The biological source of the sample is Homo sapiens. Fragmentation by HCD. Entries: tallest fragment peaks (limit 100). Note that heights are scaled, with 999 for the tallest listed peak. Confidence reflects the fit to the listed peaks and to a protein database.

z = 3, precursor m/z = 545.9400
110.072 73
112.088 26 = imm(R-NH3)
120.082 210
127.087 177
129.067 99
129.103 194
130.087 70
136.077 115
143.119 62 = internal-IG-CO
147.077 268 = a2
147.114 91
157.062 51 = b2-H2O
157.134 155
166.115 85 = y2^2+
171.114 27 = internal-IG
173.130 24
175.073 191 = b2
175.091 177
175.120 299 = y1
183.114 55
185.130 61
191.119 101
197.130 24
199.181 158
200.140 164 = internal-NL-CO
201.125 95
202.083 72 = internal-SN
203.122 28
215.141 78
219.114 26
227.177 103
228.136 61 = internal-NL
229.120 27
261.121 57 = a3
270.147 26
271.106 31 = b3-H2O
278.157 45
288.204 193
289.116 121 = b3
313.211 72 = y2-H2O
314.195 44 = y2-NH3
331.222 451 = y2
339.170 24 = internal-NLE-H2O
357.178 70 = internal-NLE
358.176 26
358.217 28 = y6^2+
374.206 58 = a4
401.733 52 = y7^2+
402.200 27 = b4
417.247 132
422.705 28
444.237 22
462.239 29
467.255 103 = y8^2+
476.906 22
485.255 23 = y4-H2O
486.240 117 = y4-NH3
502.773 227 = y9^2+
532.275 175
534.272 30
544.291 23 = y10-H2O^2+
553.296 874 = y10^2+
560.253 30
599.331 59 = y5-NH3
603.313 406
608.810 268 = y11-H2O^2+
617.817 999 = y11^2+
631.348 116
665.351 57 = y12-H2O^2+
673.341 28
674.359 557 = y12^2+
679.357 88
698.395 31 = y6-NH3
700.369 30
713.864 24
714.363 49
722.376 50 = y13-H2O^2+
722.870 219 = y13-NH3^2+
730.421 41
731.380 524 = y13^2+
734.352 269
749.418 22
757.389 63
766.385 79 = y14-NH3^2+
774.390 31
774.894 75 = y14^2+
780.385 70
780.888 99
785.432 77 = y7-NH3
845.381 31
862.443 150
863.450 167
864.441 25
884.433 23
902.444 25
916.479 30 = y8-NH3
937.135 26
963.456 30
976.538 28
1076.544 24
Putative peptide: SSNLETAMSVIGDRR
Estimated confidence: highly likely, 90%
Modifications: none | Precursor error: -3.9 ppm | Source protein: Huntingtin-interacting protein K (HYPK, Q9NX55) | Location: 49-63 | Taxon: Homo sapiens